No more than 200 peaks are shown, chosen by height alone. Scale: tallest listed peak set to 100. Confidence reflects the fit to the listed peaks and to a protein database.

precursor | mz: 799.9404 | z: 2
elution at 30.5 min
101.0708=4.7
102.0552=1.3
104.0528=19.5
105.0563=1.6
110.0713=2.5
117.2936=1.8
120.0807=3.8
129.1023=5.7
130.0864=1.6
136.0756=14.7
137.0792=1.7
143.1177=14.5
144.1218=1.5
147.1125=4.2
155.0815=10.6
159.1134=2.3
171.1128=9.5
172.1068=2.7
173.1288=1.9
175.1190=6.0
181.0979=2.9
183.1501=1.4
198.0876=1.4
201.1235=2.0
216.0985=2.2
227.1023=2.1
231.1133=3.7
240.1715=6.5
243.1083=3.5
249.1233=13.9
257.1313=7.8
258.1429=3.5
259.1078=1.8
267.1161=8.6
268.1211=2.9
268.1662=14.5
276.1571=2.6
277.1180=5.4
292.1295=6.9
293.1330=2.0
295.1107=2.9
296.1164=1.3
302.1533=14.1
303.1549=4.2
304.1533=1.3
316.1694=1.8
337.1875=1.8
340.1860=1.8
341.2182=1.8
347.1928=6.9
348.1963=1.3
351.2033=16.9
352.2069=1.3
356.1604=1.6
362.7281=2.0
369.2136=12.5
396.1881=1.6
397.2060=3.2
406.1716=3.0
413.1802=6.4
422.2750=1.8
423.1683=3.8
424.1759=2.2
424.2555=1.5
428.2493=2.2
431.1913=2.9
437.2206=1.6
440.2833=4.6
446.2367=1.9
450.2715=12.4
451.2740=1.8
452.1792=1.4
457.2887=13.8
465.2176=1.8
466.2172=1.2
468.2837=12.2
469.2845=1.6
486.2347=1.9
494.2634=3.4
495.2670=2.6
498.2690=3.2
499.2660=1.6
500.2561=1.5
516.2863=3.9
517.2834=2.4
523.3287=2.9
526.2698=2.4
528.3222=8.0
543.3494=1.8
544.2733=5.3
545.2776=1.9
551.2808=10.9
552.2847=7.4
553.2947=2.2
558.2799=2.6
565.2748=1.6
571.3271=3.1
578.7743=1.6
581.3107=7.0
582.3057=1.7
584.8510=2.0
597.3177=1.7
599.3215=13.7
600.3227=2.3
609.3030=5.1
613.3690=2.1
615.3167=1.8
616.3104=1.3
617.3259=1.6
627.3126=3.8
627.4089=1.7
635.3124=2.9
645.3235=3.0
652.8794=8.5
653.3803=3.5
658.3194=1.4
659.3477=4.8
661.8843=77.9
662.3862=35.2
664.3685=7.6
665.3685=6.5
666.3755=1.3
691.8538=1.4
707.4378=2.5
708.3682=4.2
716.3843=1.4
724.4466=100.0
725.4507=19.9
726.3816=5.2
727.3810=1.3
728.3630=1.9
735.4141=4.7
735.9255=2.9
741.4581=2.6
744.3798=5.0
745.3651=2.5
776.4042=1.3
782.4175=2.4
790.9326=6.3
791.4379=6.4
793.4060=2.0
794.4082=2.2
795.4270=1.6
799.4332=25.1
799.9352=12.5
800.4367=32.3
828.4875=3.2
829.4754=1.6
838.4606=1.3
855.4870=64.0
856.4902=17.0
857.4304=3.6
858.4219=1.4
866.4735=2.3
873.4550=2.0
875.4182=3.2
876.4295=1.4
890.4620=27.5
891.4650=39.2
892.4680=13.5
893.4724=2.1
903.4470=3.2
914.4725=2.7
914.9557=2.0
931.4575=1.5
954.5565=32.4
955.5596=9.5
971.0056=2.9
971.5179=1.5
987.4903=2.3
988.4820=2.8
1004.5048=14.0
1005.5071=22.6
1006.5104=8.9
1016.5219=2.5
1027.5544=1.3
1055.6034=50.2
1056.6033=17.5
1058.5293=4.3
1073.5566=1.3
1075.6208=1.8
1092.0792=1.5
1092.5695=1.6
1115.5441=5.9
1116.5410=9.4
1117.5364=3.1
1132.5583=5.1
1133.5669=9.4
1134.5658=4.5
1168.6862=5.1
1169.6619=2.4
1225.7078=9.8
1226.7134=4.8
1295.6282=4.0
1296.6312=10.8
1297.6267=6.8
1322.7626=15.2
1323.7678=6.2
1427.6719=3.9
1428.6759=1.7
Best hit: EFPGLTVMPVAPGKR (confidence 99%)
Mods: none; Theoretical neutral mass: 1597.8650 Da; Error: +0.8 ppm; Share of listed intensity explained: 51%; Bond coverage: 11 of 14; Source protein: Thioredoxin domain-containing protein (Amuc_1635, B2UM11); Residues: 281-295; Protein's organism: Akkermansia muciniphila; Observed mass: 1597.866 Da; Order taken from the database: P9-V10, P12-K14
Peaks accounted for: 175.12 (y1); 457.29 (y4); 528.32 (y5); 724.45 (y7); 362.73 (y7++); 855.49 (y8); 428.25 (y8++); 954.56 (y9); 1055.60 (y10); 1168.69 (y11); 584.85 (y11++); 1225.71 (y12); 1322.76 (y13); 661.88 (y13++); 735.41 (y14++); 277.12 (b2); 431.19 (b4); 544.27 (b5); 645.32 (b6); 838.46 (y8-NH3); 652.88 (y13-H2O++); 259.11 (b2-H2O); 356.16 (b3-H2O); 413.18 (b4-H2O); 526.27 (b5-H2O); 627.31 (b6-H2O); 726.38 (b7-H2O); 857.43 (b8-H2O); 102.06 (a1); 249.12 (a2); 617.33 (a6); 790.93 (p-H2O++); 799.94 (p++); 155.08 (internal PG); 173.13 (internal TV-CO); 201.12 (internal TV); 268.17 (internal PGL); 369.21 (internal PGLT); 468.28 (internal PGLTV); 599.32 (internal PGLTVM); 104.05 (Imm-M); 120.08 (Imm-F); 105.06 (Imm-M isotope); 469.28 (internal PGLTV isotope); 545.28 (b5 isotope); 600.32 (internal PGLTVM isotope); 653.38 (y13-H2O++ isotope); 662.39 (y13++ isotope); 725.45 (y7 isotope); 727.38 (b7-H2O isotope); 791.44 (p-H2O++ isotope); 856.49 (y8 isotope); 955.56 (y9 isotope); 1056.60 (y10 isotope); 1226.71 (y12 isotope); 1323.77 (y13 isotope)
Probably mixed in: GIMYQNPELGFAEK/2 at m/z 798.89, with 147.11 (y1); 171.11 (b2); 276.16 (y2); 302.15 (b3); 347.19 (y3); 465.22 (b4); 494.26 (y4); 551.28 (y5); 664.37 (y6); 793.41 (y7); 890.46 (y8); 1004.50 (y9); 1132.56 (y10); 1295.63 (y11)

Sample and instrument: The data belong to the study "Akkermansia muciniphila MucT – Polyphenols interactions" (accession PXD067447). Origin (species): Akkermansia muciniphila ATCC BAA-835. The protein sample was treated with trypsin for digestion. Spectra were acquired by HCD fragmentation; the instrument was Orbitrap Exploris 480.